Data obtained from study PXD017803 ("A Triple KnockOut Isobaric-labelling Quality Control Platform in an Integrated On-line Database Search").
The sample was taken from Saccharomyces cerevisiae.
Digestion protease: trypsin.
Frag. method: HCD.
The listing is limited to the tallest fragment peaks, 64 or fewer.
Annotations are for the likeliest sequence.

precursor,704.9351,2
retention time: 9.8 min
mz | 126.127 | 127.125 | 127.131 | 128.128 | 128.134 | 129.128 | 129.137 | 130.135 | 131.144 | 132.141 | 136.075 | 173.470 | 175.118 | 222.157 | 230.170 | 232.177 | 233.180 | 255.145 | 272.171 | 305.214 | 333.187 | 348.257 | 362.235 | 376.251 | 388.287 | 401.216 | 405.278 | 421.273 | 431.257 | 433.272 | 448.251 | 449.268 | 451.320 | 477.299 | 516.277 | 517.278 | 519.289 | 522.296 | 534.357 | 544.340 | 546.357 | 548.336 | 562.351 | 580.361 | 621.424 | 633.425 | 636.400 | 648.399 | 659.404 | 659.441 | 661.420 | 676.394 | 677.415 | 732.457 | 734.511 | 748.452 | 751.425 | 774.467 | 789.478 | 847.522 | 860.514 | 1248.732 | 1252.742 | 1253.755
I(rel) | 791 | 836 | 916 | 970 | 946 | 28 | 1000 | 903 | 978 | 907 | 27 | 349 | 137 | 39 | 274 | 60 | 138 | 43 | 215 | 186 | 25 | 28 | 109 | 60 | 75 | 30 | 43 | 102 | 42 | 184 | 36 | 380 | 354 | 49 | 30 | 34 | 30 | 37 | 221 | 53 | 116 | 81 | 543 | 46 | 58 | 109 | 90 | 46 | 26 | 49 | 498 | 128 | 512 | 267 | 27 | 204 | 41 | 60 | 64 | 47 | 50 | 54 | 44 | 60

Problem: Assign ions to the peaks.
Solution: 451.32 y1 +K(itraq8), 580.36 y2 +E, 677.42 y3 +P, 748.45 y4 +A, 847.52 y5 +V, 362.24 b1 +(itraq8)-G, 449.27 b2 +S, 562.35 b3 +L, 661.42 b4 +V, 732.46 b5 +A, 659.40 y3-H2O, 431.26 b2-H2O, 544.34 b3-H2O, 421.27 a2, 534.36 a3, 633.43 a4, 305.21 cleaved tag

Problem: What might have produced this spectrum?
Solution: (itraq8)-GSLVAPEK(itraq8), secure
Probably mixed in: (itraq8)-ATAQIAVK(itraq8) [z=2] - 477.30 b2, 548.34 b3, 621.42 y3, 676.39 b4, 734.51 y4, 789.48 b5, 860.51 b6